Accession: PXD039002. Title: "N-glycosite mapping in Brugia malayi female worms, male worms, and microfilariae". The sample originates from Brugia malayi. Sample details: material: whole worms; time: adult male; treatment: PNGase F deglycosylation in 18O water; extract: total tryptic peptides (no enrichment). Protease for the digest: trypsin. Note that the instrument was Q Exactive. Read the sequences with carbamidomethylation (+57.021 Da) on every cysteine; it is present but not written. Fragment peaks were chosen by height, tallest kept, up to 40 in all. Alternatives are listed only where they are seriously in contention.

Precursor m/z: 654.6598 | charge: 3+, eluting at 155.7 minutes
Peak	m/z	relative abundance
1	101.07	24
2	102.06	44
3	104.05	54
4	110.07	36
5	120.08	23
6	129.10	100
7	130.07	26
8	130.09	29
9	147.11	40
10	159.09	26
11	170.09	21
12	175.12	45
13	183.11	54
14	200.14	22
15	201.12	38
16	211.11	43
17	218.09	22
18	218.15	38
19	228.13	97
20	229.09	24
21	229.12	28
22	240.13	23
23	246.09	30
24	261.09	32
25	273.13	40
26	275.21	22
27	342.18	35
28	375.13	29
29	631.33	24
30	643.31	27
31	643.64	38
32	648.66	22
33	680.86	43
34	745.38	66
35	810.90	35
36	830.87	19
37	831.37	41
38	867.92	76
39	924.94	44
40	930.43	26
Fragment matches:
147.11	y1
218.15	y2
631.33	y11(2+)
680.86	y12(2+)
745.38	y13(2+)
810.90	y14(2+)
867.92	y15(2+)
924.94	y16(2+)
228.13	b2
342.18	b3
129.10	y1-18
130.09	y1-17
201.12	y2-17
211.11	b2-17
200.14	a2
648.66	precursor-18(3+)
218.09	internal-NM-28
229.09	internal-NN
229.12	internal-EV
246.09	internal-NM
261.09	internal-ME
375.13	internal-NME
101.07	immonium Q
102.06	immonium E
104.05	immonium M
Proposed sequence: LNNMEVMEQAVEKVEAK, probability 99%
PTMs: none
Calculated mass: 1960.9598 Da
Explained intensity: 69%
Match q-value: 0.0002
Protein match: Bm5950, isoform a (Bm5950, A0A0J9XPZ5)
Residues: 85-101
Species: Brugia malayi
Measured neutral mass: 1960.958 Da
Order taken from the database: M7-E15